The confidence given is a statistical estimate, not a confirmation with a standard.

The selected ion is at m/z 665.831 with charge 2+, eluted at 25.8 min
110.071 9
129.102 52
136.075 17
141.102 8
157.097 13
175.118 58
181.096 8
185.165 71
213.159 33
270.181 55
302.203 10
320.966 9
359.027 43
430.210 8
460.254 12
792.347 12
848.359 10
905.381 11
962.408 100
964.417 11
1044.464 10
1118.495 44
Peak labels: {"y1 +R": 175.118, "y4 +AVD": 460.254, "y8": 848.359, "y9 +G": 905.381, "y10 +G": 962.408, "y12 +GV": 1118.495, "b2 +VI": 213.159, "b3 +G": 270.181, "a2": 185.165, "internal GV-CO": 129.102, "internal GV": 157.097}
Leading candidate: VIGVGGGGC[Carbamidomethyl]NAVDR
Est. probability: 50%
Next best: VLGVGGGGC[Carbamidomethyl]NAVDR 50%
These differ only by I and L, which have the same mass.

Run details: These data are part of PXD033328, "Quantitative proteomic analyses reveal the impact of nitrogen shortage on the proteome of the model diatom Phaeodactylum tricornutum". Sample: Phaeodactylum tricornutum. 20 µg protein stacked in NuPAGE gel, in-gel trypsin digestion, tip-based strong cation exchange into 4 fractions, C18 desalting; nanoLC (Reprosil C18, 140 min gradient) on Q Exactive HF, data-dependent MS/MS. Experimental condition: strain: Pt1 CCMP2561; material: cells; time: 7 days. Protein cleavage by trypsin. MS instrument: Q Exactive HF | fragmentation: HCD.